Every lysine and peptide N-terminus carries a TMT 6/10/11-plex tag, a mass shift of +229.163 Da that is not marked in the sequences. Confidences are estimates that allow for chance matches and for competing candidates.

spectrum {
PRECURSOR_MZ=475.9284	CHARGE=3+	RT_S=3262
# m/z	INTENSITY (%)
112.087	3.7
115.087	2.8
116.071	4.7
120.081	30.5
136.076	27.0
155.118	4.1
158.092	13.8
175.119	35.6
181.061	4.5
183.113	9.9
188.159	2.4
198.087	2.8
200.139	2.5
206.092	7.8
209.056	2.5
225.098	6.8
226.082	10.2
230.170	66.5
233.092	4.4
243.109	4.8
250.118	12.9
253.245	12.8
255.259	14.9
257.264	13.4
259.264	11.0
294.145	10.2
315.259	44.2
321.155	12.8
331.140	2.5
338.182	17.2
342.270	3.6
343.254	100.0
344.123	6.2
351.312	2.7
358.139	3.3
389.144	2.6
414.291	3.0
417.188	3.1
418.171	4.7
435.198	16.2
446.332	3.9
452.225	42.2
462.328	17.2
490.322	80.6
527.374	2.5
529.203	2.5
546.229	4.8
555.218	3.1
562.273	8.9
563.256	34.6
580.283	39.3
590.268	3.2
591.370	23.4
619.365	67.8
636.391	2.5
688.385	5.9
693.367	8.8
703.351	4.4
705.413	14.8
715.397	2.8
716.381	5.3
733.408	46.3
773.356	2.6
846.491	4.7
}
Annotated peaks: {"R-NH3 immonium": 112.087, "F immonium": 120.081, "Y immonium": 136.076, "y1-NH3": 158.092, "y1": 175.119, "intact tag": 230.170, "int QN": 243.109, "a1": 315.259, "y2-NH3": 321.155, "y2": 338.182, "b1": 343.254, "y3-NH3": 435.198, "y3": 452.225, "a2": 462.328, "b2": 490.322, "y4-H2O": 562.273, "y4-NH3": 563.256, "y4": 580.283, "a3": 591.370, "b3": 619.365, "y5": 693.367, "a4": 705.413, "b4-H2O": 715.397, "b4-NH3": 716.381, "b4": 733.408, "b5": 846.491}
Likeliest peptide: IFENLQNYR
Assignment confidence: 0.50
Alternatives: LFENLQNYR, 0.50
The sequence fits with Ile and with Leu.
Neutral mass: 1424.763 Da

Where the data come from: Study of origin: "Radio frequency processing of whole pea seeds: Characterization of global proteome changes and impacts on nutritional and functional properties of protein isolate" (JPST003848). The origin of the sample is Lathyrus oleraceus subsp. oleraceus. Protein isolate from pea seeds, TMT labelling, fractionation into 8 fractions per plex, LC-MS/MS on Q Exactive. Sample conditions: material: seed protein isolate. Enzymatic digestion was performed using trypsin. Mass spectrometer: Q Exactive.